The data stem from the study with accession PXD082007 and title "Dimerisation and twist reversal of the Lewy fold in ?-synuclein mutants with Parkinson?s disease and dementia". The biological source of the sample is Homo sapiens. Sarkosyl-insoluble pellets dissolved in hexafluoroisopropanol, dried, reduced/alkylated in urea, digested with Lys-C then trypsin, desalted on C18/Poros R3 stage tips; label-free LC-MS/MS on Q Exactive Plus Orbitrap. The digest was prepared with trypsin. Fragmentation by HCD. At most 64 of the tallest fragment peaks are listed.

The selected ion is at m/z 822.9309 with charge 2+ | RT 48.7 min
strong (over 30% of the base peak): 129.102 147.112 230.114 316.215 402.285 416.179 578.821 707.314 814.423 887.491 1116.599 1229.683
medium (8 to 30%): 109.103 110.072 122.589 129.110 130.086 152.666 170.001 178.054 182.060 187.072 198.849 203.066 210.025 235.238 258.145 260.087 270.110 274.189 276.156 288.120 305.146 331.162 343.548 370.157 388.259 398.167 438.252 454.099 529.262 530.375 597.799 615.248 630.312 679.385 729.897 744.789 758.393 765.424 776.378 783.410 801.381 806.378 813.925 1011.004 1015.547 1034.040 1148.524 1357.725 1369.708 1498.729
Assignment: DATQITQGPRSTIEK
Probability: 0.99
Mods: none | Formula: C68H117N21O26 | Monoisotopic mass: 1643.8479 Da | Precursor mass error: -0.4 ppm | Matched intensity: 58% | Bond coverage: 9 of 14 | Taxon: Homo sapiens | Order not shown by the fragments: G8-I13
Marked peaks: y1-H2O (129.102) | y10 (1116.599) | precursor-NH3^2 (814.423) | y8 (887.491) | y1 (147.112) | b4 (416.179) | int(TQ) (230.114) | y11 (1229.683) | y2 (276.156) | y1-NH3 (130.086) | b3-H2O (270.110) | precursor-H2O^2 (813.925) | b2 (187.072) | y2-H2O (258.145) | b4-H2O (398.167) | y12 (1357.725) | y9 (1015.547) | b3 (288.120) | y13^2 (729.897) | y14^2 (765.424) | b13 (1369.708) | b14 (1498.729) | y12^2 (679.385) | b5 (529.262) | b6 (630.312)